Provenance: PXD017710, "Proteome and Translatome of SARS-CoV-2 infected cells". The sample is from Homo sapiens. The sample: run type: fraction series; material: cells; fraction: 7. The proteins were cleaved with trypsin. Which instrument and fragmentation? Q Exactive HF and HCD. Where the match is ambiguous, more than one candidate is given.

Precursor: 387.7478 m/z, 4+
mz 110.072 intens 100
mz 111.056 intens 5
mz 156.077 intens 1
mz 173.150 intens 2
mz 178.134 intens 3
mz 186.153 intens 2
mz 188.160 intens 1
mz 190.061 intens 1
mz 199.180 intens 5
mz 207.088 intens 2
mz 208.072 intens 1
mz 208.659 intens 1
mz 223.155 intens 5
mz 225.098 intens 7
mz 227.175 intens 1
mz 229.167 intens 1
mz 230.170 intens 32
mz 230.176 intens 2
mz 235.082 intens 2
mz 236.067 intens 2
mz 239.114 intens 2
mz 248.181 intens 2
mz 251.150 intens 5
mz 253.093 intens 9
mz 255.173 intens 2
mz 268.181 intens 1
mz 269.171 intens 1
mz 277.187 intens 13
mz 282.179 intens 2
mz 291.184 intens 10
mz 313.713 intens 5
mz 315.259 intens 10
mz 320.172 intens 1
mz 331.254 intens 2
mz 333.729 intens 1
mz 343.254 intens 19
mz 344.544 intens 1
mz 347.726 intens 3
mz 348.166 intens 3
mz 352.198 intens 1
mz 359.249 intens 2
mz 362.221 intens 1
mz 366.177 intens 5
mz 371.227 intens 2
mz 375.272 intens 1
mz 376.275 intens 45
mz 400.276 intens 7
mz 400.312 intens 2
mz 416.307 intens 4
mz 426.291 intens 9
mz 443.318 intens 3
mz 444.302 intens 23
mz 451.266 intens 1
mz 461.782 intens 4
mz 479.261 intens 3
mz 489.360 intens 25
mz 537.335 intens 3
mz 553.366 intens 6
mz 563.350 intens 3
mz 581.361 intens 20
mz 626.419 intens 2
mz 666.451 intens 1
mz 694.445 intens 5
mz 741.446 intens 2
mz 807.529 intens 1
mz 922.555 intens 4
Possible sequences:
  [+229.1629]-LTHLIDHLK[+229.1629]	99%
PTMs: a TMT 6/10/11-plex tag on the N-terminus and a TMT 6/10/11-plex tag on K9; Chemical formula: C66[13C]8H124N16[15N]2O17; Monoisotopic mass: 1546.9601 Da; Explained intensity: 84%; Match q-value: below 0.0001; Taxon: Homo sapiens; Residues whose order the peaks leave open: none
What each peak is: [(376.275, "y1"), (489.360, "y2"), (626.419, "y3"), (313.713, "y3^2+"), (741.446, "y4"), (371.227, "y4^2+"), (343.254, "b1"), (444.302, "b2"), (581.361, "b3"), (291.184, "b3^2+"), (694.445, "b4"), (347.726, "b4^2+"), (807.529, "b5"), (922.555, "b6"), (461.782, "b6^2+"), (359.249, "y1-NH3"), (362.221, "y4-H2O^2+"), (426.291, "b2-H2O"), (563.350, "b3-H2O"), (282.179, "b3-H2O^2+"), (315.259, "a1"), (416.307, "a2"), (553.366, "a3"), (666.451, "a4"), (199.180, "int. LI-CO"), (223.155, "int. HL-CO"), (225.098, "int. DH-CO"), (227.175, "int. LI"), (239.114, "int. TH"), (251.150, "int. HL"), (253.093, "int. DH"), (352.198, "int. THL"), (366.177, "int. IDH"), (479.261, "int. HLID"), (110.072, "imm. H"), (230.170, "cleaved tag")]